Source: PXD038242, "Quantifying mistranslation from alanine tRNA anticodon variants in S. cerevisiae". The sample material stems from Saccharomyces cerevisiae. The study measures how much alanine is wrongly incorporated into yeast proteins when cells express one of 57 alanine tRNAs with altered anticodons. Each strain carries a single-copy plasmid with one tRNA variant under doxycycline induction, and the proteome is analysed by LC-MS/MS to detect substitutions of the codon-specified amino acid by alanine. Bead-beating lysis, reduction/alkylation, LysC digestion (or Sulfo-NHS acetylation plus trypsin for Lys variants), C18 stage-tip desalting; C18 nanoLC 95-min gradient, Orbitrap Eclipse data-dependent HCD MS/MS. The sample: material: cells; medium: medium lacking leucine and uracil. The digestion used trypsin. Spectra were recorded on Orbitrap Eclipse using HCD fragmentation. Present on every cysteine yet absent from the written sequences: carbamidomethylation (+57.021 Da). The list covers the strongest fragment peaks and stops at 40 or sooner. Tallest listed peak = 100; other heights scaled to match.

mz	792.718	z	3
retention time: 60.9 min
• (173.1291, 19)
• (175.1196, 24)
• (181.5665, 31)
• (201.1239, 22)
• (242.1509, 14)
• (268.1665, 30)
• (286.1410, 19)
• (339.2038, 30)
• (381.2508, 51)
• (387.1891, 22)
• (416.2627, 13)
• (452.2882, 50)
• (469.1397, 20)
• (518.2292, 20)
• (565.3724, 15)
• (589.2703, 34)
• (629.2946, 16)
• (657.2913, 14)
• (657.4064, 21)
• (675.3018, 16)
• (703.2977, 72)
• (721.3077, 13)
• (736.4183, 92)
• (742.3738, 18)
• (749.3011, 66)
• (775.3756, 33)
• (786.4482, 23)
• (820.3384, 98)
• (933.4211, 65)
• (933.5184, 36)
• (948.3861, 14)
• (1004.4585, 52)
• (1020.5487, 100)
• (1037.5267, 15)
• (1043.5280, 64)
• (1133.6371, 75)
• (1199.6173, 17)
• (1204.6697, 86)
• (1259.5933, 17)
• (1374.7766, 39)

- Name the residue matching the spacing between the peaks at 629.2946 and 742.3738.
  The gap amounts to 113.0792; the matching residue is leucine or isoleucine (L/I) at residue mass 113.0841.

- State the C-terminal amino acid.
  R, arginine.

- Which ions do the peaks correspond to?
  175.1196: y1 +R | 589.2703: y5 | 749.3011: y6 +C | 820.3384: y7 +A | 933.4211: y8 +L | 1004.4585: y9 +A | 201.1239: b2 +TV | 629.2946: b6 | 742.3738: b7 +I | 1259.5933: b11 | 173.1291: a2 | 286.1410: internal-DGI | 387.1891: internal-TK[Acetyl]D | 518.2292: internal-MTK[Acetyl]D

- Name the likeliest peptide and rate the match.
  - TVQQDGIMTK[Acetyl]DLALACGNNER (confidence 0.99)